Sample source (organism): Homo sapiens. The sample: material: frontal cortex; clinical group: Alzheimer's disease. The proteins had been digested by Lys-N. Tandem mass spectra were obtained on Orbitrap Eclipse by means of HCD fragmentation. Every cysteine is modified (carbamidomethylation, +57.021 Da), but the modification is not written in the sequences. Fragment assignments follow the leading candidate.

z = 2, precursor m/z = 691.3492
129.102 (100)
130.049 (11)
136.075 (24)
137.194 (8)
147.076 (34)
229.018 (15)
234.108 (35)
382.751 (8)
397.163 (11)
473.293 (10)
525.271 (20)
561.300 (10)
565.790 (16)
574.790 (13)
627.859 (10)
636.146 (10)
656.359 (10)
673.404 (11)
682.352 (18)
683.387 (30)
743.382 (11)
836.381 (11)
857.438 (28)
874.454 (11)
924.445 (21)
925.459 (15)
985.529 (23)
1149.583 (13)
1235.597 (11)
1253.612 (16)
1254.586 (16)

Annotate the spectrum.
y(1)-NH3	130.049
Imm-Y	136.075
y(1)	147.076
y(2)	234.108
y(4)	525.271
b(10)-H2O^2	565.790
precursor-H2O^2	682.352
y(7)-NH3	836.381
b(8)	857.438
y(8)	924.445
b(9)	985.529
y(11)-H2O	1235.597
y(11)	1253.612

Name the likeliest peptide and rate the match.
KSLEAQAEKYSQ
Assignment confidence: 99%